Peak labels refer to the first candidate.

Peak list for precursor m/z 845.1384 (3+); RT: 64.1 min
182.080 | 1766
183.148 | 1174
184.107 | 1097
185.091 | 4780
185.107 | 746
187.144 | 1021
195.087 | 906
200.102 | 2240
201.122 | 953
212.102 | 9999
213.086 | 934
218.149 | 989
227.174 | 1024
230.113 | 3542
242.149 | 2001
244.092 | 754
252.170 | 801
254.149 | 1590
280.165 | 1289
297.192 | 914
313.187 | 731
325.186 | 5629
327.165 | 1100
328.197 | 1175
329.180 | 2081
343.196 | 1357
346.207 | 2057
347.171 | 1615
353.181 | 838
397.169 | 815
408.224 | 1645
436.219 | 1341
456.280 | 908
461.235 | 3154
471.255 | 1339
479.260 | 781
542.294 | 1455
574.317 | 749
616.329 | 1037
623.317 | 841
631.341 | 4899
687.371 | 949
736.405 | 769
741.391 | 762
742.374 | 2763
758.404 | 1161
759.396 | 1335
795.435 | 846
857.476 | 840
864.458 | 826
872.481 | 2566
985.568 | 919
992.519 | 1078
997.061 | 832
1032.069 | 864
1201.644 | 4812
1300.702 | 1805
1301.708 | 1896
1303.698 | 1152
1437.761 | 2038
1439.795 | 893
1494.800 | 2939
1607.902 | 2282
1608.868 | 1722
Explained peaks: 195.09 is GH internal, 200.10 is QA internal, 201.12 is y2-NH3, 212.10 is b2-H2O, 218.15 is y2, 227.17 is LI internal, 230.11 is b2, 242.15 is LQ internal, 244.09 is DQ internal, 313.19 is LQA internal, 325.19 is b3-H2O, 328.20 is y3-H2O, 329.18 is y3-NH3, 343.20 is b3, 346.21 is y3, 461.24 is y4, 471.26 is b4, 542.29 is b5, 574.32 is y5, 631.34 is y6, 741.39 is y7-H2O, 742.37 is y7-NH3, 759.40 is y7, 795.44 is b8-H2O, 872.48 is y8, 985.57 is y9, 1032.07 is y20^2, 1201.64 is y11, 1300.70 is y12, 1301.71 is y12+i, 1437.76 is y13, 1494.80 is y14
Assignment: (+57.02)-ATLQAASLILGHVSELLQGIDQAK (0.75)
Measured neutral mass: 2532.393 Da

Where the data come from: Conditions of this sample: genotype: wild type. enzyme=trypsin. Fragmentation mode: HCD.